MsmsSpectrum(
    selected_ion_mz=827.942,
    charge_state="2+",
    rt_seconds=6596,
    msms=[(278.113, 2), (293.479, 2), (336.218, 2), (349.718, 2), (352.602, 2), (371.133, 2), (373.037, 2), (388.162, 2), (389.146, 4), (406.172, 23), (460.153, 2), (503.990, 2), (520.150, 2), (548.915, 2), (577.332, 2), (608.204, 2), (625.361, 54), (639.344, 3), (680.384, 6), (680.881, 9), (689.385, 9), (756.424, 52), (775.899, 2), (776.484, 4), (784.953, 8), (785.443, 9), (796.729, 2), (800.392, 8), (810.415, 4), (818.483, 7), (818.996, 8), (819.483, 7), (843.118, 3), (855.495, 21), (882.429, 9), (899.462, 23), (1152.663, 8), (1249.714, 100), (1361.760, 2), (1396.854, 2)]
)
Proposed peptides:
* NYQPPTVVPGGDLAKV [90%]
Modifications: none; Formula: C75H119N19O23; Monoisotopic mass: 1653.8726 Da; Share of listed intensity explained: 79%; Order not fixed by the main ion series: N1-Y2, P5-V7, P9-V16
Ions assigned: [(278.11, "b2+"), (388.16, "b3-H2O+"), (389.15, "b3-NH3+"), (406.17, "b3+"), (625.36, "y13++"), (680.38, "y14-H2O++"), (680.88, "y14-NH3++"), (689.39, "y14++"), (756.42, "y8+"), (800.39, "b7+"), (855.50, "y9+"), (882.43, "b8-NH3+"), (899.46, "b8+"), (1152.66, "y12+"), (1249.71, "y13+")]

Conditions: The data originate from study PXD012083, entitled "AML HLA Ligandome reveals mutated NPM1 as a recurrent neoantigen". Species: Homo sapiens. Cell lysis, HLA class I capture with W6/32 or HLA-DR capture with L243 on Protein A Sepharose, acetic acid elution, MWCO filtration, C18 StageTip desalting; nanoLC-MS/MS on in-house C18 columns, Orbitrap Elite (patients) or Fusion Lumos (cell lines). The sample: material: peripheral blood mononuclear cells; clinical group: acute myeloid leukemia; extract: HLA-bound peptides (immunoprecipitation). Digestion: none; peptides measured without protease treatment. Fragmentation = CID.